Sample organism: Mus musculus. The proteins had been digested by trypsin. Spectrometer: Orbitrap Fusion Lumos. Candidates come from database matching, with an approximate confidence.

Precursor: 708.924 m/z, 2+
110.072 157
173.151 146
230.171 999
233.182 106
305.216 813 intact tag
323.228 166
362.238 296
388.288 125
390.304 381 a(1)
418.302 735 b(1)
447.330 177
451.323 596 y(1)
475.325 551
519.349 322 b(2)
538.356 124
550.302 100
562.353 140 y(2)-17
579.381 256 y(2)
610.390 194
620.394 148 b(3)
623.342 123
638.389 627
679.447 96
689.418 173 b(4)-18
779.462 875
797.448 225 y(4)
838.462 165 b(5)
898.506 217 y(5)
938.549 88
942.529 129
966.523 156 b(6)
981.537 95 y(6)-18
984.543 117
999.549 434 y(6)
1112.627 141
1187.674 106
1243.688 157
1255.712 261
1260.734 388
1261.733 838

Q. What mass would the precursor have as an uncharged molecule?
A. That works out to 1415.833 Da: (m/z − 1.00728) × 2.

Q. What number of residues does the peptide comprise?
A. It has 7 residues.

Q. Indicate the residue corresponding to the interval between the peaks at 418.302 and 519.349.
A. The residue mass of threonine (T) is 101.048, which matches the gap of 101.047.

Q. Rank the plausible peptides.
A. [TMTpro]-ITTSMQK[TMTpro] [firm, 99%]